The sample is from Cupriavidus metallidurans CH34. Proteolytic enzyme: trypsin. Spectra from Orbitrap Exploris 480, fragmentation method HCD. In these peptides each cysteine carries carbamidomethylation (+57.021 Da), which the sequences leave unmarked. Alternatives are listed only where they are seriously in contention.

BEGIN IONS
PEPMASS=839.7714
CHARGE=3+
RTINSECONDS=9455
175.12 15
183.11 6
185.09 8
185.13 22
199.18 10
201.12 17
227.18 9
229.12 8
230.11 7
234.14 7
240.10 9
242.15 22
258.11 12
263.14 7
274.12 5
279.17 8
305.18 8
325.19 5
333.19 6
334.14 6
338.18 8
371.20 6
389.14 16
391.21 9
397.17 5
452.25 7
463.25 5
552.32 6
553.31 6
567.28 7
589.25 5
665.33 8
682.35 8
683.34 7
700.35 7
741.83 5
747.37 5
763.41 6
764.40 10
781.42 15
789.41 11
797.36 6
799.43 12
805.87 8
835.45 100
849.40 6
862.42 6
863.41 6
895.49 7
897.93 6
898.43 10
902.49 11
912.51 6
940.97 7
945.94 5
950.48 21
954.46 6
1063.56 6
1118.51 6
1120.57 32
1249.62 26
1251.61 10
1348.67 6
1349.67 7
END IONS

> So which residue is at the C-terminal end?
R (arginine).

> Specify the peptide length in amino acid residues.
Peptide length = 21 residues.

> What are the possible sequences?
QQLTQTVLQEVEGIDPWTIYR - high

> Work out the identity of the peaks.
[(175.12, "y1+"), (183.11, "internal TV-H2O"), (201.12, "internal TV"), (229.12, "internal EV"), (230.11, "internal TQ"), (240.10, "b2-NH3+"), (242.15, "internal QL"), (258.11, "internal QE"), (338.18, "y2+"), (552.32, "y4+"), (682.35, "b6-H2O+"), (683.34, "b6-NH3+"), (700.35, "b6+"), (781.42, "b7-H2O+"), (799.43, "b7+"), (835.45, "y6+"), (895.49, "b8-NH3+"), (912.51, "b8+"), (950.48, "y7+"), (1063.56, "y8+"), (1120.57, "y9+"), (1249.62, "y10+"), (1348.67, "y11+"), (1349.67, "y11+ 13C")]